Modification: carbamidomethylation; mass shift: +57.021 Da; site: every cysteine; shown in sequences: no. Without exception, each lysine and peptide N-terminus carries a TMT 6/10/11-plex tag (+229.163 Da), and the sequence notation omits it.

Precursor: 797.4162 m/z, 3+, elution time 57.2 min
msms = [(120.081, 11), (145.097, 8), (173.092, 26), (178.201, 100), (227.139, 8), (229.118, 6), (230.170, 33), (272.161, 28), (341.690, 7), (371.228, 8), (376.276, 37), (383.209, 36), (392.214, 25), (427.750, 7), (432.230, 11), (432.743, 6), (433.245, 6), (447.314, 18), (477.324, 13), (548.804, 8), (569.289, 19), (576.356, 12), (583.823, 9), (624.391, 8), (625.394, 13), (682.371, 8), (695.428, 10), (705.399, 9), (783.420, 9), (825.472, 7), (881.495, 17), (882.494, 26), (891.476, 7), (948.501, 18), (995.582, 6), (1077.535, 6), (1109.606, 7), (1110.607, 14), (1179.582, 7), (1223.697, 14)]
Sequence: SDHLTVVNAFEGWEEAK - near certain
Molecular formula: C102[13C]8H166N24[15N]2O33
Mass error: -2.2 ppm
Cleavages seen: 13 of 16
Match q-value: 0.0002
Protein match: ATP-dependent DNA/RNA helicase DHX36 (Dhx36, Q8VHK9)
Protein positions: 747-763
Measured neutral mass: 2389.227 Da
Residues whose order the peaks leave open: S1-D2, V7-A9
Fragment assignments: 376.276 -> y1; 383.209 -> b5-H2O^2; 230.170 -> tag ion; 882.494 -> b6; 392.214 -> b5^2; 569.289 -> b3; 447.314 -> y2; 948.501 -> y6; 576.356 -> y3; 432.230 -> b2; 120.081 -> Imm-F; 705.399 -> y4; 783.420 -> b5; 583.823 -> b9^2; 682.371 -> b4; 341.690 -> b4^2; 891.476 -> y5; 1077.535 -> y7; 433.245 -> b6-H2O^2 iso1; 432.743 -> b6-H2O^2

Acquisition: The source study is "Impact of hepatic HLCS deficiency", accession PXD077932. Biological source: Mus musculus. Sample details: run type: fraction series; material: liver; genotype: Hlcs floxed; time: 24 h fasted; tmt mix: eGFP-injected control and iCre-injected Hlcs liver knockout; fraction: 2. Digestion: trypsin. Measured on Orbitrap Fusion Lumos (HCD).